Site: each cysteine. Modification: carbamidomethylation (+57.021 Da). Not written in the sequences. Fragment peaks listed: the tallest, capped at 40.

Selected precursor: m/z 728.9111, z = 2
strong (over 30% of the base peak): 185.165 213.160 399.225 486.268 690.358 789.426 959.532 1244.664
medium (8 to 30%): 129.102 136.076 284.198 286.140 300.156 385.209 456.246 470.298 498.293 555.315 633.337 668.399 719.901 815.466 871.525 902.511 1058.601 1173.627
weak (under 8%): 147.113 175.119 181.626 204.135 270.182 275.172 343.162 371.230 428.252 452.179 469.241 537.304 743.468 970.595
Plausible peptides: {"VIADVGLVGFPNAGK": 0.99}
PTMs: none | Chemical formula: C67H109N17O19 | Bonds covered: 12 of 14 | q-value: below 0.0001 | Measured neutral mass: 1455.808 Da | Order not fixed by the main ion series: V1-I2, P11-N12
Ion assignments: y10 (959.532), y5 (486.268), y7 (690.358), a2 (185.165), y8 (789.426), b2 (213.160), y13 (1244.664), b4 (399.225), p-H2O 2+ (719.901), y11 (1058.601), y12 (1173.627), b6 (555.315), internal-DVGL (385.209), y6 (633.337), y9 (902.511), b7 (668.399), internal-IAD (300.156), a5 (470.298), y1-H2O (129.102), b3 (284.198), internal-ADV (286.140), b5 (498.293), y2 (204.135), y5-NH3 (469.241), y1 (147.113), internal-VGL (270.182), b6-H2O (537.304), internal-ADVG (343.162), a4 (371.230), y3 (275.172)

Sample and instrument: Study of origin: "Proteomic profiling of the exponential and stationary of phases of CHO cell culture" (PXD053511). Taxonomy: Cricetulus griseus. Sample details: strain: CHO-K1GS (non-antibody producing); material: cell pellet; medium: CD FortiCHO with 4 mM L-glutamine; treatment: cycloheximide before harvest; dose: 100 µg/ml for 5 min; time: 96 h (exponential phase). Peptides were generated by digestion with trypsin. Instrument and fragmentation method: Orbitrap Eclipse, HCD.